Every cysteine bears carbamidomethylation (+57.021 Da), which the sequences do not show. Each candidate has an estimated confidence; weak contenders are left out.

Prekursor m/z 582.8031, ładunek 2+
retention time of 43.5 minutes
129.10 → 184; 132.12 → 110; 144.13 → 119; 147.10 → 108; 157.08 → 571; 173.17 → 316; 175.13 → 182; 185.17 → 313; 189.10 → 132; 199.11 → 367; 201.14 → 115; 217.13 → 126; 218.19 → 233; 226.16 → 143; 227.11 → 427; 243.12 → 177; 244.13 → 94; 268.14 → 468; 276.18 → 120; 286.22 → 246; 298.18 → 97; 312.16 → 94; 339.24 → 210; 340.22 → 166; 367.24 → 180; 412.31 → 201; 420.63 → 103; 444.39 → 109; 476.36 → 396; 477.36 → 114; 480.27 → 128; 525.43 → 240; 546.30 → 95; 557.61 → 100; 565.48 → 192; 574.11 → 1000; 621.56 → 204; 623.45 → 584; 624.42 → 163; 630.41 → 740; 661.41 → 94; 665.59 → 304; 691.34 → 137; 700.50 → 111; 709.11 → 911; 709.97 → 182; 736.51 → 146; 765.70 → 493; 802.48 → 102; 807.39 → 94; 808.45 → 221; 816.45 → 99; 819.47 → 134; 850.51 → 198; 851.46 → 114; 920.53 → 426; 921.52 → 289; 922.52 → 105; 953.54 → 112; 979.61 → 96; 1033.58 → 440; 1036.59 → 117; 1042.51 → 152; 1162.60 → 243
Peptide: QGENLFSITR [confident, 99%]
Mass error: -1.6 ppm
Share of listed intensity explained: 27%
Bond coverage: 8 of 9
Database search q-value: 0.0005
Source protein: ShKT domain-containing protein (A0A913YF62)
Position in protein: 148-157
Order not shown by the fragments: S7-I8
Assignments:
129.10 → 184 <none>; 132.12 → 110 <none>; 144.13 → 119 <none>; 147.10 → 108 <none>; 157.08 → 571 <y1-H2O>; 173.17 → 316 <none>; 175.13 → 182 <y1>; 185.17 → 313 <none>; 189.10 → 132 <none>; 199.11 → 367 <none>; 201.14 → 115 <none>; 217.13 → 126 <none>; 218.19 → 233 <none>; 226.16 → 143 <none>; 227.11 → 427 <none>; 243.12 → 177 <none>; 244.13 → 94 <none>; 268.14 → 468 <none>; 276.18 → 120 <y2>; 286.22 → 246 <none>; 298.18 → 97 <b3-NH3>; 312.16 → 94 <none>; 339.24 → 210 <none>; 340.22 → 166 <none>; 367.24 → 180 <none>; 412.31 → 201 <b4-NH3>; 420.63 → 103 <none>; 444.39 → 109 <none>; 476.36 → 396 <y4>; 477.36 → 114 <y4 isotope>; 480.27 → 128 <none>; 525.43 → 240 <none>; 546.30 → 95 <none>; 557.61 → 100 <none>; 565.48 → 192 <none>; 574.11 → 1000 <p-H2O^2>; 621.56 → 204 <none>; 623.45 → 584 <y5>; 624.42 → 163 <y5 isotope>; 630.41 → 740 <none>; 661.41 → 94 <none>; 665.59 → 304 <none>; 691.34 → 137 <none>; 700.50 → 111 <none>; 709.11 → 911 <none>; 709.97 → 182 <none>; 736.51 → 146 <y6>; 765.70 → 493 <none>; 802.48 → 102 <none>; 807.39 → 94 <none>; 808.45 → 221 <none>; 816.45 → 99 <none>; 819.47 → 134 <none>; 850.51 → 198 <y7>; 851.46 → 114 <y7 isotope>; 920.53 → 426 <none>; 921.52 → 289 <none>; 922.52 → 105 <none>; 953.54 → 112 <none>; 979.61 → 96 <y8>; 1033.58 → 440 <none>; 1036.59 → 117 <y9>; 1042.51 → 152 <none>; 1162.60 → 243 <none>

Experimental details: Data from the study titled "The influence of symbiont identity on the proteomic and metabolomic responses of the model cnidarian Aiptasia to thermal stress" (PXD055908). The sample is from Exaiptasia diaphana. Recorded for this sample: material: host tissue fraction (symbionts removed). Digestion enzyme: trypsin. MS/MS on Orbitrap Fusion Lumos, fragmentation by HCD. Fragment tolerance: 0.5 m/z.